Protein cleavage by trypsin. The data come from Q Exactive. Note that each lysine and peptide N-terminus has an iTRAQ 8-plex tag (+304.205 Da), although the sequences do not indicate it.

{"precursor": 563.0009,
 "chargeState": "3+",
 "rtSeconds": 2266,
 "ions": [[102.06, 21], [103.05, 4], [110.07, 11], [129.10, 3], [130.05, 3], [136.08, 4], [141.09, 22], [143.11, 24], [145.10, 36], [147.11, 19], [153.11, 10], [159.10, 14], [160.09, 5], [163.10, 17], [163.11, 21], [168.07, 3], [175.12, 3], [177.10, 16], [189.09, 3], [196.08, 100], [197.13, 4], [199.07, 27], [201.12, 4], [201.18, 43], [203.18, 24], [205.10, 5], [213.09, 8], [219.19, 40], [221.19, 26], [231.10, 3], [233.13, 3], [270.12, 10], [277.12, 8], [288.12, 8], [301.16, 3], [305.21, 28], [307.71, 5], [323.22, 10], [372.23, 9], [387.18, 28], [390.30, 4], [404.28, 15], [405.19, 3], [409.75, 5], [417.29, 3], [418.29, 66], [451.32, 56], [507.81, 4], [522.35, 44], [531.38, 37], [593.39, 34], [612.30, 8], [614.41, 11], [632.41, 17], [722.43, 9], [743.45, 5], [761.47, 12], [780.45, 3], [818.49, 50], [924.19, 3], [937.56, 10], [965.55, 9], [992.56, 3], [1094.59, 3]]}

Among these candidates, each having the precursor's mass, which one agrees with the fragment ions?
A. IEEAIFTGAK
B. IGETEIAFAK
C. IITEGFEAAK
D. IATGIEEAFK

IITEGFEAAK, choice C.

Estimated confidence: 99%
Interpreted peaks:
- 102.06: immonium E
- 288.12: int TEG
- 305.21: tag ion
- 390.30: a1
- 418.29: b1
- 451.32: y1
- 522.35: y2
- 531.38: b2
- 593.39: y3
- 614.41: b3-H2O
- 722.43: y4
- 743.45: b4-H2O
- 761.47: b4
- 818.49: b5
- 937.56: a6
- 965.55: b6
- 1094.59: b7